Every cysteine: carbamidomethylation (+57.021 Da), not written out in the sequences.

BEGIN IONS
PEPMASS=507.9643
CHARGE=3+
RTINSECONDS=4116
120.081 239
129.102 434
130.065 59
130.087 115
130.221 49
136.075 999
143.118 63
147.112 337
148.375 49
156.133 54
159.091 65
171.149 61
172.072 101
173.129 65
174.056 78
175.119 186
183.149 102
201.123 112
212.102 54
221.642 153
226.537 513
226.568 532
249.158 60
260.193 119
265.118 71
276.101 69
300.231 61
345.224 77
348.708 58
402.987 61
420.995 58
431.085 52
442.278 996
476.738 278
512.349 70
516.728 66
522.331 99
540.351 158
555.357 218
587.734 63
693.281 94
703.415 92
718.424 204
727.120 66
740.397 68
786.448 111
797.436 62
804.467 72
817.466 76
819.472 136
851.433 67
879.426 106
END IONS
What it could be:
#1 KIAAGVYTYLPLGR, probability 0.99
Elemental formula: C72H116N18O18
Mass error: -0.3 ppm
Matched intensity: 42%
Bond coverage: 7 of 13
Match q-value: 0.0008
Protein match: Proline--tRNA ligase (proS, A0ABX5QQ04)
Protein positions: 34-47
Residues whose order the peaks leave open: K1-V6, L12-G13
Fragment annotation:
ion	m/z
imm Y	136.075
y4	442.278
y5	555.357
y6	718.424
y1	175.119
b6	540.351
y4++	221.642
y7	819.472
b8-H2O	786.448
b7	703.415
y3	345.224
b8	804.467
int(YT)	265.118

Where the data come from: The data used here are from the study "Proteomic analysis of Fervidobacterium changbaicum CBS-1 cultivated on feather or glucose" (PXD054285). Sample source (organism): Fervidobacterium changbaicum. Conditions of this sample: strain: CBS-1; genome: CP026721. Enzyme used for proteolysis: trypsin. The data come from Orbitrap Exploris 480.